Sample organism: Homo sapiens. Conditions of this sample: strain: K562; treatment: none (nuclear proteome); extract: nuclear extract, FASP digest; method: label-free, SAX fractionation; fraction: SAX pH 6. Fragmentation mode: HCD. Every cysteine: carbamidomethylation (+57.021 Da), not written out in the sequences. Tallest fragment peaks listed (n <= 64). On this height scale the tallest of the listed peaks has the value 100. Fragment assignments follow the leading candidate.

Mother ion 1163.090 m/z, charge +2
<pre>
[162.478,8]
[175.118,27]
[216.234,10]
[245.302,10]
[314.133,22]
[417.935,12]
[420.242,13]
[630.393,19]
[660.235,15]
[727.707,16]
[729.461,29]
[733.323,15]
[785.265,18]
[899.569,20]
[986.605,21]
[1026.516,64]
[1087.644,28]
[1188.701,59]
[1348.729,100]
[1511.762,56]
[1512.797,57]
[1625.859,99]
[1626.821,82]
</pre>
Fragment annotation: y1 = 175.118 | y5 = 630.393 | y6 = 729.461 | y8 = 899.569 | y9 = 986.605 | y10 = 1087.644 | y11 = 1188.701 | y12 = 1348.729 | y13 = 1511.762 | y14 = 1625.859 | y18²⁺ = 1026.516 | int(SPE) = 314.133
Likeliest peptide: SVSPESLNYCTTSGLVTQLLR (99%)
PTMs: only the fixed ones | Chemical formula: C99H165N27O35S | Intensity explained: 68% | Protein match: 26S proteasome non-ATPase regulatory subunit 5 (PSMD5, Q16401) | Organism: Homo sapiens